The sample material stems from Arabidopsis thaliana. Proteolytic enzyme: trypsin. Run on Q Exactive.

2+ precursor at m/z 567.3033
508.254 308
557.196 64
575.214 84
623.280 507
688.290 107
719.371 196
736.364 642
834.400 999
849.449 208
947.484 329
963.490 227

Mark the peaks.
508.254 y4, 623.280 y5, 736.364 y6, 849.449 y7, 963.490 y8

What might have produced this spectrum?
GLNLLDGEFR
Posterior probability: 99%

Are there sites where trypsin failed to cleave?
None.

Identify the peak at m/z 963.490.
m/z 963.490 corresponds to y8, i.e. the last 8 residues (NLLDGEFR), charge 1+.

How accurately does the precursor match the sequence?
The calculated value is m/z 567.3011, and the resulting error is +3.9 ppm.